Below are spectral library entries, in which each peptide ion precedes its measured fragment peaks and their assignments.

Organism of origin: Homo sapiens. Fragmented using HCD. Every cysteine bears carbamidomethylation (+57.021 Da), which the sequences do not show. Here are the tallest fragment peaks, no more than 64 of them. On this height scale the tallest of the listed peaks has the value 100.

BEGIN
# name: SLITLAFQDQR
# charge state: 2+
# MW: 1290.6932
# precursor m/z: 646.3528
|ProductMz|intensity [%]|Ion|
|:---|:---|:---|
|143.118|8||
|147.113|9||
|157.097|8||
|173.128|46|a2|
|175.119|25|y1|
|183.112|7|b2-H2O|
|187.143|15|internal IT-CO|
|193.097|10||
|197.127|11|internal IT-H2O|
|201.123|48|b2|
|214.118|7||
|214.155|7||
|215.139|23|internal IT|
|216.097|7||
|228.133|11||
|242.149|8||
|258.107|6||
|260.196|10||
|274.121|10||
|303.176|41|y2|
|314.207|14|b3|
|349.183|10||
|351.111|8||
|386.211|8||
|397.243|28|b4-H2O|
|415.256|13|b4|
|462.266|17||
|483.256|7||
|510.329|7|b5-H2O|
|546.261|12|y4|
|561.332|7||
|562.282|12||
|581.202|8||
|599.783|10||
|602.396|19||
|618.357|39||
|628.371|10||
|635.297|15||
|670.822|12||
|673.402|17||
|674.396|7||
|689.375|9||
|693.330|57|y5|
|702.329|17||
|708.394|8||
|729.347|7||
|764.367|87|y6|
|765.389|35||
|766.429|14||
|821.475|7||
|828.420|9||
|833.464|9||
|834.478|14||
|877.451|53|y7|
|886.508|10||
|910.457|12||
|920.475|7||
|925.451|16||
|934.542|7||
|937.480|9||
|978.498|100|y8|
|1062.608|8||
|1068.569|10||
|1091.588|22|y9|
END
Estimated probability: 0.99

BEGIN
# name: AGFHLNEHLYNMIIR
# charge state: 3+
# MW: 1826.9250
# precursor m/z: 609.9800
|ProductMz|intensity [%]|Ion|
|:---|:---|:---|
|129.102|15||
|136.075|78|Imm-Y|
|147.112|12||
|159.091|11||
|175.118|45|y1|
|177.101|11||
|181.096|10||
|187.143|35||
|201.123|51||
|215.138|22||
|221.128|10||
|226.118|9||
|229.117|31||
|231.114|13||
|235.105|12||
|243.108|13||
|243.133|22||
|249.122|17||
|251.149|10||
|292.128|21||
|301.185|17||
|303.176|12||
|314.151|11||
|332.161|10||
|342.148|11||
|385.195|9|a4|
|413.191|11|b4|
|416.260|15||
|431.202|20||
|439.713|59||
|453.712|56|b8^2|
|476.264|12||
|494.232|11|internal HLNE|
|496.254|14||
|510.254|21|b9^2|
|518.271|28|y12^3|
|529.344|23||
|530.288|14|y8^2|
|532.326|15|y4|
|575.332|18||
|586.303|11|y9-NH3^2|
|604.308|10|precursor-NH3^3|
|635.345|23||
|646.368|49|y5|
|648.807|11|b11^2|
|651.830|10|y10^2|
|699.448|70||
|708.374|18|y11^2|
|748.432|16||
|761.409|19||
|764.357|14||
|765.430|18||
|769.359|21|b7|
|776.904|20|y12^2|
|809.429|100|y6|
|827.508|35||
|870.489|9||
|877.439|10||
|906.413|19|b8|
|922.515|40|y7|
|972.484|12||
|976.514|10||
|990.556|19||
|1003.508|16||
END
Estimated probability: 0.99